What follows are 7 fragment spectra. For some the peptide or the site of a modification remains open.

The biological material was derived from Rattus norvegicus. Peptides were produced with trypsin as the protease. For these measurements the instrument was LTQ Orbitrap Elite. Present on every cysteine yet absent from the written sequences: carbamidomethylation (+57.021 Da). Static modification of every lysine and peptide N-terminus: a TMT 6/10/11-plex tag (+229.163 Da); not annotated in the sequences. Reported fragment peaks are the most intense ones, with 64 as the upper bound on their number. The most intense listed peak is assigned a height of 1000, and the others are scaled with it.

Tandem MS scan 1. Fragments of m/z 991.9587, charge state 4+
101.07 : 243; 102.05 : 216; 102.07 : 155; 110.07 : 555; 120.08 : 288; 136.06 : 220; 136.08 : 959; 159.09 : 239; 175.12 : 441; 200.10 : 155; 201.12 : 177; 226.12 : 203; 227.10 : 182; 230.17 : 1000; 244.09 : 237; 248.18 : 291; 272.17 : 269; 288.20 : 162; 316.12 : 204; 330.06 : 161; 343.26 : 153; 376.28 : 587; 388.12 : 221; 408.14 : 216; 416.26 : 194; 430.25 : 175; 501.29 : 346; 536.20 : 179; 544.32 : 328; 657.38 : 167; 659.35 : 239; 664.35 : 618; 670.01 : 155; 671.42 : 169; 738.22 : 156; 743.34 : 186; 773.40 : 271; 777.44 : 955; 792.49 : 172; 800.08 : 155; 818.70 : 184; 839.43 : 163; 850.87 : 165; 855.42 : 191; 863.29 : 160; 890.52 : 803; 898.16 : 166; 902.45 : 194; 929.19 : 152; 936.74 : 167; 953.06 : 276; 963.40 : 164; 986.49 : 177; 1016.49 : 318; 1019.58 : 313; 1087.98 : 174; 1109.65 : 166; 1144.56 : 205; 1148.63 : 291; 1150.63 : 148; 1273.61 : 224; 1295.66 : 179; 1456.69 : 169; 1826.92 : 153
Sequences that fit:
* AEAYLIEEM[Oxidation]YDEAIQDYEAAQEQNENDQQIR [good, 90%]
Molecular formula: C165[13C]4H255N42[15N]O65S
Fragment annotation:
101.07  Imm-Q
102.05  Imm-E
136.08  Imm-Y
175.12  y1
230.17  cleaved tag
288.20  y2
316.12  internal DEA
408.14  internal YDE
416.26  y3
430.25  b2
501.29  b3
536.20  internal QDYE
544.32  y4
659.35  y5
664.35  b4
773.40  y6
777.44  b5
890.52  b6
902.45  y7
1016.49  y8
1019.58  b7
1087.98  y18-NH3²⁺
1144.56  y9
1148.63  b8
1273.61  y10
1295.66  b9

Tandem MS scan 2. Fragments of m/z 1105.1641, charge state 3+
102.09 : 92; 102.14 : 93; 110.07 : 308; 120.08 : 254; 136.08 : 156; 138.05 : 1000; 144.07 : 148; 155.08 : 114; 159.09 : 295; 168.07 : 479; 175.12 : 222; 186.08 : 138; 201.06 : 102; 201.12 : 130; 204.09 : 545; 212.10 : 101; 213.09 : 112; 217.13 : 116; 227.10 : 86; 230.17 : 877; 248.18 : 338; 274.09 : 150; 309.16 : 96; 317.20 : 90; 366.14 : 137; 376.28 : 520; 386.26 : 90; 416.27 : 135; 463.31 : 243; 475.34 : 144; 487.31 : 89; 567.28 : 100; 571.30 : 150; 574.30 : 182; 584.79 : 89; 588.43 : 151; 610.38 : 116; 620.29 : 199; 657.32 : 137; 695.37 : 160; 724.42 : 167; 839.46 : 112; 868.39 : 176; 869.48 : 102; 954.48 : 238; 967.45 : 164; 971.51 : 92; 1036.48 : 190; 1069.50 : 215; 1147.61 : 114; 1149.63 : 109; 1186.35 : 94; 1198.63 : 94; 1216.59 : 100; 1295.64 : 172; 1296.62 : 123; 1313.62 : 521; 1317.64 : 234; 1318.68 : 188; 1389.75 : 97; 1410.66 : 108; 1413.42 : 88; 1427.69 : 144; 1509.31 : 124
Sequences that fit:
* TS[Phospho]QQNVSNASEGSTWNPFDDDNFSK [tentative, 55%]
* T[Phospho]SQQNVSNASEGSTWNPFDDDNFSK [speculative, 35%]
These differ only in where the modification sits.
Fragment annotation for the leading candidate:
120.08  Imm-F
159.09  Imm-W
230.17  cleaved tag
376.28  y1
463.31  y2
610.38  y3
657.32  y9²⁺
724.42  y4
839.46  y5
868.39  b5
869.48  b6-H3PO4
954.48  y6
967.45  b6
1036.48  b7-H2O
1069.50  y7
1216.59  y8
1295.64  y9-H2O
1296.62  y9-NH3
1313.62  y9
1410.66  y10-NH3
1427.69  y10

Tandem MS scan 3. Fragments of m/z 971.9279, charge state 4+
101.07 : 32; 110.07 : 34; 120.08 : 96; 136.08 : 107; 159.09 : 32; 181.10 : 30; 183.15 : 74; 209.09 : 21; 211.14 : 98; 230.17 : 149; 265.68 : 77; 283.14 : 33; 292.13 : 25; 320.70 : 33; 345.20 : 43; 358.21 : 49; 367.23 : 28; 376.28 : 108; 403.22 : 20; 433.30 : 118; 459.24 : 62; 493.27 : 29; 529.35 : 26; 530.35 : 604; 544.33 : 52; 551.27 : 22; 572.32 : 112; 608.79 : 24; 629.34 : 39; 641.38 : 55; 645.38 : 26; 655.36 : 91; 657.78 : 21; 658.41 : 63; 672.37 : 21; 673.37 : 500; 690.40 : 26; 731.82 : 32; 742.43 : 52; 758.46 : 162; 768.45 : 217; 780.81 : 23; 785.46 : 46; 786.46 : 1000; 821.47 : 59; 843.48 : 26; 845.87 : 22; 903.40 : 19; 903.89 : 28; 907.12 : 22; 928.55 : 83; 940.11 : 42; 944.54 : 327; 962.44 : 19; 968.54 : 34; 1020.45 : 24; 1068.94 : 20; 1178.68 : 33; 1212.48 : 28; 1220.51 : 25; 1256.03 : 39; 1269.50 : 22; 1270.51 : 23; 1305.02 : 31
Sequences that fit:
* HGS[Phospho]SRS[Phospho]VVDMDLDDTDDGDDNAPLFYQPGK [tentative, 45%]
* HGS[Phospho]S[Phospho]RSVVDMDLDDTDDGDDNAPLFYQPGK [speculative, 30%]
* HGSS[Phospho]RS[Phospho]VVDMDLDDTDDGDDNAPLFYQPGK [speculative, 20%]
These differ only in where the modification sits.
Fragment annotation for the leading candidate:
101.07  Imm-Q
110.07  Imm-H
120.08  Imm-F
136.08  Imm-Y
230.17  cleaved tag
265.68  y3²⁺
358.21  internal PLF
367.23  b1
376.28  y1
433.30  y2
493.27  b3-H3PO4
530.35  y3
551.27  b8-H3PO4²⁺
608.79  b9-H3PO4²⁺
641.38  y4-NH3
657.78  b9²⁺
658.41  y4
731.82  b11-H3PO4²⁺
780.81  b11²⁺
821.47  y5
845.87  b13-H3PO4²⁺
903.40  b6-H3PO4
968.54  y6
1068.94  b17-H3PO4²⁺
1178.68  y8
1212.48  b20-H3PO4²⁺
1269.50  b21-H3PO4²⁺
1305.02  b22-H3PO4²⁺

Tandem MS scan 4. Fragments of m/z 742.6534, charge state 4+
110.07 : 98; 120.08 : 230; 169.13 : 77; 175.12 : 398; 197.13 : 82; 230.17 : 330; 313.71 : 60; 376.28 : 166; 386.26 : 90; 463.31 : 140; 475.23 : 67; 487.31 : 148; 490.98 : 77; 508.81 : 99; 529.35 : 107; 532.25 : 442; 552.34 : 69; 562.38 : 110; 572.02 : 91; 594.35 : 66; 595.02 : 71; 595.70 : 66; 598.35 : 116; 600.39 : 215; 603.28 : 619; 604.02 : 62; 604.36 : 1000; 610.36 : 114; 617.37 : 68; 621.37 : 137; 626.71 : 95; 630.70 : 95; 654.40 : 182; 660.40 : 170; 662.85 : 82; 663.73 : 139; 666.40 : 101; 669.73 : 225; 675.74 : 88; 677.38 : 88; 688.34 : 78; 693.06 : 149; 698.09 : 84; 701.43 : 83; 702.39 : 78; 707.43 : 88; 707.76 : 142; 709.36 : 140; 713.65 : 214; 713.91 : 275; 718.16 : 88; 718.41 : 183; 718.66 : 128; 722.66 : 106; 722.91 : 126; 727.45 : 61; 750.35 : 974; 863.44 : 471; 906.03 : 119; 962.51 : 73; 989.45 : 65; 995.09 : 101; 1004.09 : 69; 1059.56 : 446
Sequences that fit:
* GVTIPYRPKPSSS[Phospho]PVIFAGGQDR [fair, 65%]
* GVTIPYRPKPS[Phospho]SSPVIFAGGQDR [speculative, 15%]
* GVTIPYRPKPSS[Phospho]SPVIFAGGQDR [speculative, 15%]
These differ only in where the modification sits.
Fragment annotation for the leading candidate:
120.08  Imm-F
169.13  internal PV-CO
175.12  y1
197.13  internal PV
230.17  cleaved tag
386.26  b2
475.23  y4
487.31  b3
490.98  b9³⁺
508.81  b7²⁺
532.25  y5
552.34  b11³⁺
600.39  b4
603.28  y6
702.39  b15³⁺
718.16  prec-H3PO4⁴⁺
718.41  prec-H3PO4⁴⁺ iso1
718.66  prec-H3PO4⁴⁺ iso2
727.45  b9-NH3²⁺
750.35  y7
863.44  y8
906.03  b13-H3PO4²⁺
962.51  y9
1004.09  b15-H3PO4²⁺
1059.56  y10

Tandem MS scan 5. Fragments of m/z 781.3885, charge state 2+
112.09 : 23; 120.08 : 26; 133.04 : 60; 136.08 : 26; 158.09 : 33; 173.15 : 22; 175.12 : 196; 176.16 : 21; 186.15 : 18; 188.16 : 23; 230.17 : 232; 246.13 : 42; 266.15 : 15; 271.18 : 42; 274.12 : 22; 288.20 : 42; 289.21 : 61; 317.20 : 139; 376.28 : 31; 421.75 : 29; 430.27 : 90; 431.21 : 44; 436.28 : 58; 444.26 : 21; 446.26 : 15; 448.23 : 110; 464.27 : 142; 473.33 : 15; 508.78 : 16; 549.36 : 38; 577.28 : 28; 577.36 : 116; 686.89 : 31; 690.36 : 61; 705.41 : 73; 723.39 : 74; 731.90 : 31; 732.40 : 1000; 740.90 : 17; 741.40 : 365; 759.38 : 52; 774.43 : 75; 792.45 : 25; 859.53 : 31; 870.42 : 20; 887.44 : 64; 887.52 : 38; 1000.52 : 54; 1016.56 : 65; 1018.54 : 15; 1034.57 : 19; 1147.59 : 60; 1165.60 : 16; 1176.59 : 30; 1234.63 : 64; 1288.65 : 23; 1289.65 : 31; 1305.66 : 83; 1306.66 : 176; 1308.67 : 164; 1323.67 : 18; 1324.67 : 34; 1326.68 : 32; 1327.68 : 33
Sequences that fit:
* SFLQS[Phospho]LECLR [firm, 99%]
Molecular formula: C62[13C]4H110N16[15N]O22PS
Fragment annotation:
112.09  Imm-R-NH3
120.08  Imm-F
133.04  Imm-C(cam)
158.09  y1-NH3
175.12  y1
230.17  cleaved tag
246.13  internal CL-CO
271.18  y2-NH3
274.12  internal CL
288.20  y2
289.21  a1
317.20  b1
431.21  y3-NH3
436.28  a2
446.26  b2-H2O
448.23  y3
464.27  b2
549.36  a3
577.28  y4
577.36  b3
690.36  y5
705.41  b4
732.40  prec-H3PO4²⁺
759.38  y6-H3PO4
774.43  b5-H3PO4
887.44  y7-H3PO4
887.52  b6-H3PO4
1000.52  y8-H3PO4
1016.56  b7-H3PO4
1147.59  y9-H3PO4
1176.59  b8-H3PO4

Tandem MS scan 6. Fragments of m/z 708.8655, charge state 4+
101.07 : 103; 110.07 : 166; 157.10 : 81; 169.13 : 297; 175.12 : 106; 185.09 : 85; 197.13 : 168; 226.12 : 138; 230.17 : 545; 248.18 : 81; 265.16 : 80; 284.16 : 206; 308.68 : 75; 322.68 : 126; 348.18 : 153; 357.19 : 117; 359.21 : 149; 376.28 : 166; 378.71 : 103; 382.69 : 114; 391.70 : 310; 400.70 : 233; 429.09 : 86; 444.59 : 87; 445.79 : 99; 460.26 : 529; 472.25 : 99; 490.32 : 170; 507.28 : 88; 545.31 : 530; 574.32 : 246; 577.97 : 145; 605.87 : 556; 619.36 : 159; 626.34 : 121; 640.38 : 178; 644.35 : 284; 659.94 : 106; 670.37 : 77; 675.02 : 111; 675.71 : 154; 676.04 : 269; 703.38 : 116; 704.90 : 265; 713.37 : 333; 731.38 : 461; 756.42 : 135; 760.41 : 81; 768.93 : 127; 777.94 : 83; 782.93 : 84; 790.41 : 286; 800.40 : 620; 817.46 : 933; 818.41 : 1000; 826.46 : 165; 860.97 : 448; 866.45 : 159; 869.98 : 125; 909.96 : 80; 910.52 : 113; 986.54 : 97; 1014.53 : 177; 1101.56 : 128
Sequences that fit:
* ETPSSSPVSPQES[Phospho]PKHENK [firm, 99%]
Molecular formula: C110[13C]12H198N28[15N]3O43P
Fragment annotation:
101.07  Imm-Q
110.07  Imm-H
157.10  internal PS-CO
169.13  internal PV-CO
185.09  internal PS
197.13  internal PV
226.12  internal PQ
230.17  cleaved tag
284.16  internal SPV
359.21  b1
376.28  y1
378.71  y4²⁺
460.26  b2
490.32  y2
577.97  y10³⁺
605.87  y6²⁺
619.36  y3
626.34  b4-H2O
640.38  y7-H3PO4²⁺
644.35  b4
703.38  a5
704.90  y8-H3PO4²⁺
713.37  b5-H2O
731.38  b5
756.42  y4
768.93  y9-H3PO4²⁺
790.41  a6
800.40  b6-H2O
817.46  y10-H3PO4²⁺
818.41  b6
860.97  y11-H3PO4²⁺
866.45  y10²⁺
909.96  y11²⁺
986.54  a8
1014.53  b8
1101.56  b9

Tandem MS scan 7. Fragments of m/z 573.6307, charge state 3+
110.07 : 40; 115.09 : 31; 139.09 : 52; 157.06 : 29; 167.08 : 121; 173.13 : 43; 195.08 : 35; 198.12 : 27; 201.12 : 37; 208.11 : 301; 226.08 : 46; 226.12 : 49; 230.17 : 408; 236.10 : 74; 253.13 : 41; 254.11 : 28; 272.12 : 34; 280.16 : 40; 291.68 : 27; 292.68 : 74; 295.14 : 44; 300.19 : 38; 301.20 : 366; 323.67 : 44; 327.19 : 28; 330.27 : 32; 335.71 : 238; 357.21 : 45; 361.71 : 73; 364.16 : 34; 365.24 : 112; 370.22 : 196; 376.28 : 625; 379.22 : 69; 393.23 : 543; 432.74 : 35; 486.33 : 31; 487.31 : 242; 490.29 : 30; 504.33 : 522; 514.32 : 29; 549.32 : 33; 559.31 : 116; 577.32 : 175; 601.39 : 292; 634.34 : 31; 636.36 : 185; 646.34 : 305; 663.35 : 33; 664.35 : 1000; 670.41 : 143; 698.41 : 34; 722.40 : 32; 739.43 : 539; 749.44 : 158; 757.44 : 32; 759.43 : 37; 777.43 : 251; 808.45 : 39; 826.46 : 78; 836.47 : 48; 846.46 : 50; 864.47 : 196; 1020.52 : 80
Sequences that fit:
* YPSSISSS[Phospho]PQK [firm, 98%]
Molecular formula: C67[13C]8H122N15[15N]2O26P
Fragment annotation:
173.13  internal SI-CO
198.12  internal PQ-CO
201.12  internal SI
226.12  internal PQ
230.17  cleaved tag
254.11  internal PSS-H2O
272.12  internal PSS
292.68  y3-NH3²⁺
301.20  y3²⁺
335.71  y4-H3PO4²⁺
365.24  a1
376.28  y1
379.22  y5-H3PO4²⁺
393.23  b1
486.33  y2-H2O
487.31  y2-NH3
490.29  b2
504.33  y2
549.32  a3
559.31  b3-H2O
577.32  b3
601.39  y3
636.36  a4
646.34  b4-H2O
664.35  b4
670.41  y4-H3PO4
749.44  a5
757.44  y5-H3PO4
759.43  b5-H2O
777.43  b5
836.47  a6
846.46  b6-H2O
864.47  b6
1020.52  b8-H3PO4